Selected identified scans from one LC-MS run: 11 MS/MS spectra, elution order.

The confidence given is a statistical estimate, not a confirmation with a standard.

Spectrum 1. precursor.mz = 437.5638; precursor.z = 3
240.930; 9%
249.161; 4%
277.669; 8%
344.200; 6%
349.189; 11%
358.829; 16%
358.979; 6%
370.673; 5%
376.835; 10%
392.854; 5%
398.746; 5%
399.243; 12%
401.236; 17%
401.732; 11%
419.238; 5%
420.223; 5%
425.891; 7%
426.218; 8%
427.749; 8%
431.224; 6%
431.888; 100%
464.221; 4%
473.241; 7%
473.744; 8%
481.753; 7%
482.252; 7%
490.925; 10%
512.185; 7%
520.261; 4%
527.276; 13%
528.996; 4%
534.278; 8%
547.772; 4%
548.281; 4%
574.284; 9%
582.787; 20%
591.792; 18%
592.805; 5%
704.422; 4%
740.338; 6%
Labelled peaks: 349.189 y3 +MAK; 464.221 y4 +D; 740.338 y6 +FE; 370.673 y6 2+; 527.276 y9 2+ +KGK; 591.792 y10 2+ +E; 481.753 b8 2+; 582.787 b10 2+ +MA; 277.669 b5-NH3 2+; 473.241 b8-NH3 2+; 574.284 b10-NH3 2+; 431.888 precursor-NH3 3+; 473.744 b8-NH3 2+ isotope; 482.252 b8 2+ isotope
Top hit: KEKGKFEDMAK - firm
Molecular formula: C57H95N15O18S
Intensity explained: 54%
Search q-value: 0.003

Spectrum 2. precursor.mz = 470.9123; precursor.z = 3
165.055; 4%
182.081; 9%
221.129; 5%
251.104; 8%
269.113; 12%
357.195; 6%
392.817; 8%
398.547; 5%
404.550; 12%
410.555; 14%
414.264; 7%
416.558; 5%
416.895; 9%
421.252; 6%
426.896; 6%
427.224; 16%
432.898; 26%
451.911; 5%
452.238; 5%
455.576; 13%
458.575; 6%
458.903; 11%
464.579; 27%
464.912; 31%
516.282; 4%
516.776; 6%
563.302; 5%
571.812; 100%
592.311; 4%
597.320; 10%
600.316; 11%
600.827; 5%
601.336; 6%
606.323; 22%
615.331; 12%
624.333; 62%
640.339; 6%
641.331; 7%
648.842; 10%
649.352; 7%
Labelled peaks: 182.081 y1 +Y; 269.113 y2 +S; 600.316 y10 2+; 648.842 y11 2+ +P; 432.898 y11 3+; 571.812 b11 2+; 615.331 b12 2+ +S; 251.104 y2-H2O; 563.302 b11-NH3 2+; 606.323 b12-H2O 2+; 464.912 precursor-H2O 3+
Top hit: GGPGARARYQKSY - good
Molecular formula: C61H95N21O18
Intensity explained: 46%
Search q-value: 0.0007
Protein: Small ribosomal subunit protein uS9 (RPS16, P62249)
Position in protein: 133-145

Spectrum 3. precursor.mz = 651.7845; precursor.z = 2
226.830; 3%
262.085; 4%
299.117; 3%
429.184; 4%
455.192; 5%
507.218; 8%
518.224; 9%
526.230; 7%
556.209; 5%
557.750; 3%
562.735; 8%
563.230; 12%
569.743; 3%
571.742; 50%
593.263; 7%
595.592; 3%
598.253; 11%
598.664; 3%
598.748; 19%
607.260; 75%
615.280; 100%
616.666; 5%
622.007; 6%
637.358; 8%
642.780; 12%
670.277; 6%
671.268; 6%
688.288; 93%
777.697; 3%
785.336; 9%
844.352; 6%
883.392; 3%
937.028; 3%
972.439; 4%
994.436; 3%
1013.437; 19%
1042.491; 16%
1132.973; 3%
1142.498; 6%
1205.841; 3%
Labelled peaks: 518.224 y5; 615.280 y6 +P; 844.352 y8 +ND; 972.439 y9 +K; 688.288 b7; 785.336 b8 +P; 1013.437 b10 +PM; 507.218 b10 2+; 1142.498 b11 +E; 571.742 b11 2+; 607.260 b12 2+ +A; 670.277 b7-H2O; 671.268 b7-NH3; 562.735 b11-H2O 2+; 563.230 b11-NH3 2+; 598.253 b12-H2O 2+; 598.748 b12-NH3 2+; 642.780 precursor-H2O 2+; 455.192 PPME internal; 526.230 PPMEA internal
Top hit: AGDSKNDPPMEAA - firm
Molecular formula: C52H83N15O22S
Intensity explained: 83%
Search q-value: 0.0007

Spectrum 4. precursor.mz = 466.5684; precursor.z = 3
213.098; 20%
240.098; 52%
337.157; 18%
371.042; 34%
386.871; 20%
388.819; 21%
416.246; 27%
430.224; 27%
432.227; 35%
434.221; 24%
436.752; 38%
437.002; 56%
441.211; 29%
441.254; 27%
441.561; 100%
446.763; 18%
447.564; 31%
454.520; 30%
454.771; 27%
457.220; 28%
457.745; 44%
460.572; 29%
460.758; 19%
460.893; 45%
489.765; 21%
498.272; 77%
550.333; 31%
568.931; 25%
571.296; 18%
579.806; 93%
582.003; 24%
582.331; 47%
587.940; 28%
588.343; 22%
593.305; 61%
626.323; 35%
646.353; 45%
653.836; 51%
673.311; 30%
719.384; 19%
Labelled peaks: 213.098 y2 +HG; 441.211 y4 +VE; 626.323 y6 +GK; 441.254 y8 2+ +RV; 498.272 y9 2+ +N; 579.806 y10 2+ +Y; 386.871 y10 3+; 240.098 b2 +[Gln->pyro-Glu]-QQ; 673.311 b5 +YNR; 337.157 b5 2+; 593.305 b10 2+; 489.765 y9-NH3 2+; 571.296 y10-NH3 2+; 460.572 precursor-H2O 3+; 460.893 precursor-NH3 3+
Top hit: [Gln->pyro-Glu]-QQYNRVGKVEHG - firm
Molecular formula: C60H92N20O19
Intensity explained: 40%
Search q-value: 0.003
Protein: Talin-1 (TLN1, Q9Y490)
Position in protein: 434-445

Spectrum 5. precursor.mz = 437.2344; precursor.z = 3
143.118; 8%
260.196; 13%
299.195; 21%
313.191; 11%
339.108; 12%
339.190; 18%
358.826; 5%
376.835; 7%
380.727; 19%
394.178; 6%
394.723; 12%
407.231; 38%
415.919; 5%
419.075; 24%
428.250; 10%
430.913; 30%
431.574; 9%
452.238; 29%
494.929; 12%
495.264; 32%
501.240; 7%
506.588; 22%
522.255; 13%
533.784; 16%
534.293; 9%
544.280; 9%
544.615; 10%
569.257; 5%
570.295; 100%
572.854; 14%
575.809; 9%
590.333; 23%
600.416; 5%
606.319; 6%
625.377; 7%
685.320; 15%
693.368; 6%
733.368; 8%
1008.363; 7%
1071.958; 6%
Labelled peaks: 407.231 y3 +PKY; 522.255 y4 +D; 685.320 y5 +Y; 570.295 y9 2+; 625.377 b6; 313.191 b6 2+; 394.723 b7 2+ +Y; 452.238 b8 2+ +D; 495.264 b5-NH3; 143.118 a2
Top hit: GLGRQIYDPKY - good
Molecular formula: C60H92N16O17
Intensity explained: 43%
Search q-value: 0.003
Protein: Calponin-2 (CNN2, Q99439)
Position in protein: 263-273

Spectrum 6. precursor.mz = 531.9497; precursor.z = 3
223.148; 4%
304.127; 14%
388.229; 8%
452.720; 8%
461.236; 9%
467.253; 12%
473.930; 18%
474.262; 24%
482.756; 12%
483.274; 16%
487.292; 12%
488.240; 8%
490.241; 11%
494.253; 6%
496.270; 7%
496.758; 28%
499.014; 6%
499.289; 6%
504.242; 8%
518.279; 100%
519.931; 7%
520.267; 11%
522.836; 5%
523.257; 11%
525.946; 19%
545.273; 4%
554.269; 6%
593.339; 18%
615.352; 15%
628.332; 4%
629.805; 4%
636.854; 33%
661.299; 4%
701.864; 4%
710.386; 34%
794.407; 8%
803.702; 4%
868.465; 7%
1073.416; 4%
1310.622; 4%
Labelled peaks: 388.229 y3 +NVR; 487.292 y4 +V; 615.352 y5 +Q; 593.339 y10 2+; 636.854 y11 2+ +S; 710.386 y12 2+ +F; 490.241 b9 2+; 554.269 b10 2+ +Q; 628.332 y11-NH3 2+; 304.127 b3-H2O; 504.242 b5-H2O; 545.273 b10-H2O 2+; 701.864 b13-NH3 2+; 525.946 precursor-H2O 3+
Top hit: SSFSITREAQVNVR - good
Molecular formula: C67H112N22O23
Intensity explained: 36%
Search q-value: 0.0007
Protein: Thyroid hormone receptor-associated protein 3 (THRAP3, Q9Y2W1)
Position in protein: 559-572

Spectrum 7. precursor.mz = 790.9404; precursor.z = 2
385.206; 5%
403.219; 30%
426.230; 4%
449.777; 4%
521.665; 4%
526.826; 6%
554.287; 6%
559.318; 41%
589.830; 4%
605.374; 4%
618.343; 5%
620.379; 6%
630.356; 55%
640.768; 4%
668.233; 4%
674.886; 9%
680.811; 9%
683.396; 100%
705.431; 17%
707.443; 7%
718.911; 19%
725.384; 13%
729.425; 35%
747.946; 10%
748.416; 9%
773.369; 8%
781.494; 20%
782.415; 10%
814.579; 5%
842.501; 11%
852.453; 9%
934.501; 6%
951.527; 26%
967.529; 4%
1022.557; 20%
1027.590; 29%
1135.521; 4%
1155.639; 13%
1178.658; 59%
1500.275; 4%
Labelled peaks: 403.219 y4; 559.318 y5 +R; 630.356 y6 +A; 729.425 y7 +V; 842.501 y8 +L; 1027.590 y10 +GQ; 1155.639 y11 +Q; 683.396 y13 2+ +PL; 718.911 y14 2+ +A; 426.230 b5; 554.287 b6 +Q; 852.453 b9 +GQL; 951.527 b10 +V; 1022.557 b11 +A; 1178.658 b12 +R; 589.830 b12 2+; 725.384 b15 2+ +PSS; 385.206 y4-H2O; 674.886 y13-NH3 2+; 934.501 b10-NH3; 782.415 precursor-NH3 2+
Top hit: SGAPLQGQLVARPSSI - firm
Molecular formula: C68H117N21O22
Intensity explained: 79%
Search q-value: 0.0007
Protein: Syntenin-1 (SDCBP, O00560)
Position in protein: 74-89

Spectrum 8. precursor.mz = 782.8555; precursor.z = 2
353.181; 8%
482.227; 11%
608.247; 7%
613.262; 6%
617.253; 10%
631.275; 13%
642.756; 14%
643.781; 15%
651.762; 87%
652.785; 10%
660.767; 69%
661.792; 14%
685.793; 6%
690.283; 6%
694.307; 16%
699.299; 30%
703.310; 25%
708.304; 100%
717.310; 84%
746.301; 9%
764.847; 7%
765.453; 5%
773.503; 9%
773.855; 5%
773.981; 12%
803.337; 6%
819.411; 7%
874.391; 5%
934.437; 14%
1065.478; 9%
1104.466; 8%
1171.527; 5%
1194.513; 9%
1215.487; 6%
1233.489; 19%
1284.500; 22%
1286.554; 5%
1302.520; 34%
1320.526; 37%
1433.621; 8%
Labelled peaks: 819.411 y7; 934.437 y8 +D; 1065.478 y9 +M; 1194.513 y10 +E; 661.792 y11 2+ +Q; 631.275 b5; 746.301 b6 +D; 874.391 b7 +K; 1104.466 b9 +DD; 1233.489 b10 +E; 617.253 b10 2+; 1320.526 b11 +S; 660.767 b11 2+; 1433.621 b12 +L; 717.310 b12 2+; 652.785 y11-H2O 2+; 353.181 b3-H2O; 482.227 b4-H2O; 613.262 b5-H2O; 1215.487 b10-H2O; 608.247 b10-H2O 2+; 1302.520 b11-H2O; 651.762 b11-H2O 2+; 708.304 b12-H2O 2+; 773.855 precursor-H2O 2+
Top hit: ELQEMDKDDESLI - firm
Molecular formula: C64H105N15O28S
Intensity explained: 76%
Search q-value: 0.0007
Protein: Rho GDP-dissociation inhibitor 2 (ARHGDIB, P52566)
Position in protein: 34-46

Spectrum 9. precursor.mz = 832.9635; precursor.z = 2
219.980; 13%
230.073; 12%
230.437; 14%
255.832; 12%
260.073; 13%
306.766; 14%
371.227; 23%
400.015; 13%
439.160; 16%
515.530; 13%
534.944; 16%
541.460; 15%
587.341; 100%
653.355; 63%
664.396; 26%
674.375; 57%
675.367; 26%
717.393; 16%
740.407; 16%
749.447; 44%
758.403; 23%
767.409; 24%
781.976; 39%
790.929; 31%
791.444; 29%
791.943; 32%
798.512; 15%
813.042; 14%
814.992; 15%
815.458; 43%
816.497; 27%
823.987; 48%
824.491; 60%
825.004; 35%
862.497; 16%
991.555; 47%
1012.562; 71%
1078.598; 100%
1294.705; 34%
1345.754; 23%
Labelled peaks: 587.341 y6; 674.375 y7 +S; 1012.562 y10 +PQL; 1294.705 y13 +PGQ; 371.227 b3 +KLE; 653.355 b6 +PGQ; 991.555 b9 +PQL; 1078.598 b10 +S; 1345.754 b13 +PGI; 767.409 b15 2+ +ST; 758.403 b15-H2O 2+
Top hit: KLEPGQPQLSPGISTI - good
Molecular formula: C74H125N19O24
Intensity explained: 45%
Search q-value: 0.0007
Protein: Latent-transforming growth factor beta-binding protein 1 (LTBP1, Q14766)
Position in protein: 817-832

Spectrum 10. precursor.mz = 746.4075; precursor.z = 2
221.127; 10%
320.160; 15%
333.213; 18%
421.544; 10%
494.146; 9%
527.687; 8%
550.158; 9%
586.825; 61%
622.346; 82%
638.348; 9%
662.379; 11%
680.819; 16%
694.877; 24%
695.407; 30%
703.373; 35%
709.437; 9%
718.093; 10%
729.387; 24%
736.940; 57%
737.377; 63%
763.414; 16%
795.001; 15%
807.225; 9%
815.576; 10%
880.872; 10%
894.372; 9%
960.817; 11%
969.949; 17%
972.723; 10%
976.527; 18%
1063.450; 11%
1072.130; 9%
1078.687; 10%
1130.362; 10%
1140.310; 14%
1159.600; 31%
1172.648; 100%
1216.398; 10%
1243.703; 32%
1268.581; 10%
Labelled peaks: 333.213 y3 +KSV; 662.379 y6 +TEV; 763.414 y7 +T; 976.527 y9 +NV; 1172.648 y11 +PV; 586.825 y11 2+; 1243.703 y12 +A; 622.346 y12 2+; 320.160 b3 +TFA; 729.387 b7; 1159.600 b11; 221.127 a2
Top hit: TFAPVNVTTEVKSV - good
Molecular formula: C67H110N16O22
Intensity explained: 48%
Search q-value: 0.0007

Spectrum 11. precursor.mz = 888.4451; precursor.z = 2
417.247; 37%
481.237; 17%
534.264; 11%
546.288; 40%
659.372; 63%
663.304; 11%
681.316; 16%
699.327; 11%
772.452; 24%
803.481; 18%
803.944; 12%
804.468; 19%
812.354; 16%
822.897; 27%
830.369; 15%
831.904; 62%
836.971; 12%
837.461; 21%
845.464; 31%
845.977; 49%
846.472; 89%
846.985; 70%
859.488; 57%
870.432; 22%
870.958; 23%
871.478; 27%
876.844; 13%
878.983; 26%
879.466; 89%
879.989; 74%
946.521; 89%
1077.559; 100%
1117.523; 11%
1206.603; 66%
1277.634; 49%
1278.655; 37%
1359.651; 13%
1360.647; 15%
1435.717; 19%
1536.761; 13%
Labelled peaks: 417.247 y3 +ERI; 546.288 y4 +E; 659.372 y5 +L; 772.452 y6 +I; 859.488 y7 +S; 946.521 y8 +S; 1077.559 y9 +M; 1206.603 y10 +E; 1277.634 y11 +A; 1435.717 y13 +GT; 1536.761 y14 +T; 699.327 b7; 830.369 b8 +M; 1117.523 b11 +SSI; 1359.651 b13 +LE; 822.897 b15 2+ +ER; 481.237 b5-H2O; 681.316 b7-H2O; 812.354 b8-H2O; 1360.647 b13 isotope
Top hit: [Gln->pyro-Glu]-QKTGTAEMSSILEERI - firm
Molecular formula: C74H126N20O28S
Intensity explained: 49%
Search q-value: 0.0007
Protein: ATP synthase F(1) complex subunit alpha, mitochondrial (ATP5F1A, P25705)
Position in protein: 44-59

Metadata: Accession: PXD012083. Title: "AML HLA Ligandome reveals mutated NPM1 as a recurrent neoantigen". The sample was taken from Homo sapiens. Conditions of this sample: material: peripheral blood mononuclear cells; clinical group: acute myeloid leukemia; extract: HLA-bound peptides (immunoprecipitation). No protease digestion was performed before the peptides were measured. Fragmentation method: CID.